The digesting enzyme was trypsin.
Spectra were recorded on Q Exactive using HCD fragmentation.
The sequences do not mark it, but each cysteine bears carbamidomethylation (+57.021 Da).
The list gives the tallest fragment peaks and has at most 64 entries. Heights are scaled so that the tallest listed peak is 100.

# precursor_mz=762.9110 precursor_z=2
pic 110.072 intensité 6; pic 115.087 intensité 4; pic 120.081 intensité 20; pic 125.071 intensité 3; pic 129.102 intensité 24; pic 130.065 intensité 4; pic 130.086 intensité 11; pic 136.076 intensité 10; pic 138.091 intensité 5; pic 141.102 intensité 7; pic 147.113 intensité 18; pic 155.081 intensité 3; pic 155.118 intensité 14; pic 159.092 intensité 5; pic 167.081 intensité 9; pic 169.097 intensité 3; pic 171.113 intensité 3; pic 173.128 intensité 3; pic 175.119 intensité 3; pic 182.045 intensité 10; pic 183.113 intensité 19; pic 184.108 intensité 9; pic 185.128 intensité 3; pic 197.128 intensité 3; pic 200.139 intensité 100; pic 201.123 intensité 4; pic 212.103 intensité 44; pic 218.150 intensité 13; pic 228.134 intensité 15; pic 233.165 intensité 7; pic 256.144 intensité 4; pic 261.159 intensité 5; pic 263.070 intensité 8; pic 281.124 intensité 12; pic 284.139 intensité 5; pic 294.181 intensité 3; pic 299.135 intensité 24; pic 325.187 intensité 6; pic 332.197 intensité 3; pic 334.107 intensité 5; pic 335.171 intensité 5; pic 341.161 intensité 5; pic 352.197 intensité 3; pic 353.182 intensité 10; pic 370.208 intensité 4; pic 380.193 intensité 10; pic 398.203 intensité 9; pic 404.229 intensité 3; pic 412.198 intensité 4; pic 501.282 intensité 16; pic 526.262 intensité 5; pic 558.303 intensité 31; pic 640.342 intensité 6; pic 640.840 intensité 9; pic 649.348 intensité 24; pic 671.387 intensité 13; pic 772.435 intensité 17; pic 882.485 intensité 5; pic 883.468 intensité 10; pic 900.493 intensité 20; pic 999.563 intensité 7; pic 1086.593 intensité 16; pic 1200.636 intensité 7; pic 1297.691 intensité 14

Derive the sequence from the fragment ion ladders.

The 2+ precursor at m/z 762.9110 corresponds to a neutral mass of 1523.807 Da.

In the y series, reading runs from the C-terminus and begins at water plus a proton (19.018):
y1 147.113: +128.095 = K
y2 218.150: +71.037 = A
y3 404.229: +186.079 = W
y4 501.282: +97.053 = P
y5 558.303: +57.021 = G
y6 671.387: +113.084 = L/I
y7 772.435: +101.048 = T
y8 900.493: +128.058 = Q
y9 999.563: +99.070 = V
y10 1086.593: +87.030 = S
y11 1200.636: +114.043 = N
y12 1297.691: +97.055 = P
From the last y ion to the intact peptide (MH+): 227.12 = a gap that fits A + R, or L/I + N, or Q + V (order open)

b-ion ladder, read starting at the N-terminus, from a single proton (1.007):
b2 228.134: +227.127 = a gap that fits A + R, or L/I + N, or Q + V (order open)
b3 325.187: +97.053 = P
b5 526.262: +201.075 = a gap that fits N + S (order open)

These steps get as far as <gap 227.127>PNSVQTLGPWAK, leaving the gaps open. Mass does not tell L from I, so L stands for either.

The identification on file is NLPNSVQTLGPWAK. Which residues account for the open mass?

NL accounts for the 227.127 gap (calc. 227.127).
Its calculated mass is 1523.810 Da, and the precursor gives 1523.807.

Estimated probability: 99%
Peaks accounted for: [(147.113, "y1"), (218.150, "y2"), (404.229, "y3"), (501.282, "y4"), (558.303, "y5"), (671.387, "y6"), (772.435, "y7"), (900.493, "y8"), (999.563, "y9"), (1086.593, "y10"), (1200.636, "y11"), (1297.691, "y12"), (649.348, "y12++"), (228.134, "b2"), (325.187, "b3"), (526.262, "b5"), (129.102, "y1-H2O"), (130.086, "y1-NH3"), (201.123, "y2-NH3"), (882.485, "y8-H2O"), (883.468, "y8-NH3"), (640.342, "y12-H2O++"), (640.840, "y12-NH3++"), (200.139, "a2"), (155.081, "internal-GP"), (171.113, "internal-LG"), (184.108, "internal-PN-CO"), (212.103, "internal-PN"), (256.144, "internal-PW-CO"), (281.124, "internal-PNS-H2O"), (284.139, "internal-PW"), (299.135, "internal-PNS"), (341.161, "internal-GPW"), (398.203, "internal-PNSV"), (412.198, "internal-GPWA"), (159.092, "immonium W")]